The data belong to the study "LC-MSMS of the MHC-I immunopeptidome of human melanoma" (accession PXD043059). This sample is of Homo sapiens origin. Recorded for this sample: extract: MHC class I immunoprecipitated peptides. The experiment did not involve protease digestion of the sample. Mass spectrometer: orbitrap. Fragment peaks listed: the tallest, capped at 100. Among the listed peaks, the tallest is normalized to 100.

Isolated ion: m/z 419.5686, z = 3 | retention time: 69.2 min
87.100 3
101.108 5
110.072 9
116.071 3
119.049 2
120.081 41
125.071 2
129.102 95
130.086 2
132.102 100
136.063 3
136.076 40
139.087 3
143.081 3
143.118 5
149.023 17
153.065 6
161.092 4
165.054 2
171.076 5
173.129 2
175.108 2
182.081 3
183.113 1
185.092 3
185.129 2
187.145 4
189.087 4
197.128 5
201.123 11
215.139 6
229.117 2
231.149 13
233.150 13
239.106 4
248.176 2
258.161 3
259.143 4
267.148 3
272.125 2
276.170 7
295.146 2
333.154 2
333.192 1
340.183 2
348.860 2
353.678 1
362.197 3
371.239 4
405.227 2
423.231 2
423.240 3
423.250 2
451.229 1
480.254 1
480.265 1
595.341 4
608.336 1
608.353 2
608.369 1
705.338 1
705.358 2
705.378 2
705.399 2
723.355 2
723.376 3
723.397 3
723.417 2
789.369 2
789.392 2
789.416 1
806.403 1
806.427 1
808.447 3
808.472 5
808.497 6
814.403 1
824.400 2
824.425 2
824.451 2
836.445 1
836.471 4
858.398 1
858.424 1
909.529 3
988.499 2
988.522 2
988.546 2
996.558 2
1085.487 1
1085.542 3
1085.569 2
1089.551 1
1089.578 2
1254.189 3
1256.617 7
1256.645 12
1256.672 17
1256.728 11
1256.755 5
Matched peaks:
y1 +L	132.102
y2 +T	233.150
b2 +KF	276.170
b3 +F	423.240
b4 +G	480.265
b5 +K	608.353
b6 +D	723.376
b6++	362.197
b7 +I	836.471
y2-H2O	215.139
b2-H2O	258.161
b2-NH3	259.143
b3-H2O	405.227
b6-H2O	705.378
b6-NH3++	353.678
a1	101.108
a2	248.176
a7	808.472
FGK internal	333.192
immonium F	120.081
Candidate: KFFGKDISTTL - very high, 99%
Modified residues: none
Chemical formula: C59H93N13O17
Precursor error: +2.2 ppm
From protein: Heat shock protein 105 kDa (HSPH1, Q92598)
Organism: Homo sapiens
Observed mass: 1255.684 Da